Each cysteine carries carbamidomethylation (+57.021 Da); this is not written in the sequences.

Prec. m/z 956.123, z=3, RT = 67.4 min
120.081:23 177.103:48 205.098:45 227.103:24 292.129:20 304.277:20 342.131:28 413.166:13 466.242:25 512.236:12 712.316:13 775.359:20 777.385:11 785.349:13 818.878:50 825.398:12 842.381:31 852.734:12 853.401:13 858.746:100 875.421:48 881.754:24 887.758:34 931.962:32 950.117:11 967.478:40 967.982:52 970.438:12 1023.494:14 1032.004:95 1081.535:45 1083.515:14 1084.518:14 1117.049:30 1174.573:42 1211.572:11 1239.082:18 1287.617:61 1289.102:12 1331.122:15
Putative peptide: GFSPEDAVEALISNSHQLQGGFDGYAR via the M+1 peak (90%)
Chemical formula: C125H185N35O43
Theoretical neutral mass: 2864.3365 Da
Share of listed intensity explained: 90%
Bonds covered: 18 of 26
From protein: Transcription factor Maf (MAF, O75444)
Protein's organism: Homo sapiens
Observed mass: 2865.347 Da (M+1 peak)
Residues whose order the peaks leave open: G1-F2, N14-H16, G21-D23, G24-R27
Ions assigned: 466.242 (y4), 785.349 (y7), 842.381 (y8), 970.438 (y9), 1083.515 (y10), 1211.572 (y11), 775.359 (y14 2+), 818.878 (y15 2+), 875.421 (y16 2+), 931.962 (y17 2+), 967.478 (y18 2+), 1032.004 (y19 2+), 1081.535 (y20 2+), 1117.049 (y21 2+), 1174.573 (y22 2+), 1239.082 (y23 2+), 1287.617 (y24 2+), 858.746 (y24 3+), 1331.122 (y25 2+), 887.758 (y25 3+), 205.098 (b2), 292.129 (b3), 1023.494 (y19-NH3 2+), 177.103 (a2), 950.117 (prec-NH3 3+), 227.103 (int PE), 342.131 (int PED), 413.166 (int PEDA), 512.236 (int PEDAV), 120.081 (Imm-F), 967.982 (y18 2+ 13C), 1084.518 (y10 13C)

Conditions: The sample was prepared from Homo sapiens. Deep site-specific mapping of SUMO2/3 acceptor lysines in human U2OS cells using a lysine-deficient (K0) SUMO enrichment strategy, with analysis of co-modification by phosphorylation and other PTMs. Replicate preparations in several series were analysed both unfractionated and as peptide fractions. Recorded for this sample: strain: U2OS; material: cells; method: Q Exactive HF; fraction: F5. The method of fragmentation was HCD.